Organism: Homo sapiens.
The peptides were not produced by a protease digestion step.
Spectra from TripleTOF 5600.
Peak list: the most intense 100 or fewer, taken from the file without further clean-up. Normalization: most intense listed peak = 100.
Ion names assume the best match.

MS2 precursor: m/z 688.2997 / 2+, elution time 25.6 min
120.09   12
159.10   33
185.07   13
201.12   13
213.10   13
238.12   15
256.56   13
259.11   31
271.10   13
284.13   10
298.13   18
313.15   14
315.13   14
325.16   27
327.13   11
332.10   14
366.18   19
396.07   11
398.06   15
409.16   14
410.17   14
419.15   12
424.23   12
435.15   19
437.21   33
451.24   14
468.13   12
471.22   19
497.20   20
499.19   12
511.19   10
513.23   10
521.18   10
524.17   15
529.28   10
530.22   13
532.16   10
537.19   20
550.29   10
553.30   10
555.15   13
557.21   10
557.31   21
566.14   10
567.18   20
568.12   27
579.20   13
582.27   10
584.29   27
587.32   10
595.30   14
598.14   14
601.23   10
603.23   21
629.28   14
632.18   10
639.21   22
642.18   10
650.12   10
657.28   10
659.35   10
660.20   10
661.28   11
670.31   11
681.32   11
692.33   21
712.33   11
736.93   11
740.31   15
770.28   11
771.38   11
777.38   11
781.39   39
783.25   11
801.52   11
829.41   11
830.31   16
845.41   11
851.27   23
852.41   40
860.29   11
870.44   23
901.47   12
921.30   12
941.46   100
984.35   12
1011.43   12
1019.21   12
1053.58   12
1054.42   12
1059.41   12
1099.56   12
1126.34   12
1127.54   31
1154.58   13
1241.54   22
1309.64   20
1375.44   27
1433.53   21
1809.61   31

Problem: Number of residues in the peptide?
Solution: Its length is 13 residues.

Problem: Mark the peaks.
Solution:
435.15  y(3) +WDD
366.18  b(3) +DLH
437.21  b(4) +A
584.29  b(5) +F
712.33  b(7) +AG
870.44  b(9) +SA
941.46  b(10) +A
471.22  b(10)++
1127.54  b(11) +W
781.39  b(8)-H2O
852.41  b(9)-H2O
201.12  a(2)
1099.56  a(11)
159.10  imm(W)

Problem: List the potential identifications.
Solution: DLHAFAGSAAWDD, 99%

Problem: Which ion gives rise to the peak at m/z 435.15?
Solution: mz=435.15; ion=y(3); description=the last 3 residues (WDD), charge 1+

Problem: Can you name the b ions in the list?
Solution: b3, b4, b5, b7, b9, b10 and b11.

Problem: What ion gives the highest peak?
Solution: m/z: 941.46 | Ion: b(10) | Description: the first 10 residues (DLHAFAGSAA), charge 1+

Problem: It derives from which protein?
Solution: Protein tyrosine phosphatase receptor type C-associated protein (PTPRCAP, Q14761), residues 179 to 191.